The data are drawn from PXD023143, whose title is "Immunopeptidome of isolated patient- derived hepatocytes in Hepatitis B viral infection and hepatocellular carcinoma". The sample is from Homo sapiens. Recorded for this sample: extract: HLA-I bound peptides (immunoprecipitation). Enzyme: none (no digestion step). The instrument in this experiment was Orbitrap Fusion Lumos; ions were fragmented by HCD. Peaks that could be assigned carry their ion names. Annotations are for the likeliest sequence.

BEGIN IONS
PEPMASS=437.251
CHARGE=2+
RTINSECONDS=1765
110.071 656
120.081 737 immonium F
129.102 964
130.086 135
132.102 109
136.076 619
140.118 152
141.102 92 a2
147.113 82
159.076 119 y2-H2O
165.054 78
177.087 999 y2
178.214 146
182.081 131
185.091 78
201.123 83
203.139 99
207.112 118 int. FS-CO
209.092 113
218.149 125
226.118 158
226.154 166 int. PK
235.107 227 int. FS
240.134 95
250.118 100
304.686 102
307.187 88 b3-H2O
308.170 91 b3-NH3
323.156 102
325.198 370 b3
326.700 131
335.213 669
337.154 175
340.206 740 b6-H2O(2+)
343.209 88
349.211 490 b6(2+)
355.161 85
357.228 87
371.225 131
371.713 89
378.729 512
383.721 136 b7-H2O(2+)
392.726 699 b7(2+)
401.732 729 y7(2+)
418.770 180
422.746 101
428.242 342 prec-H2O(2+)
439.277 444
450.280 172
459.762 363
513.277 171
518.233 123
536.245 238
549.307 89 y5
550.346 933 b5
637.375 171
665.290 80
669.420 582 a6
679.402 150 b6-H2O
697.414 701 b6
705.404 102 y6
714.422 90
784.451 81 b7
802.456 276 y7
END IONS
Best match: APRPKFSA
Reliability: 99%
PTMs: none
Formula: C40H64N12O10
Precursor neutral mass: 872.487 Da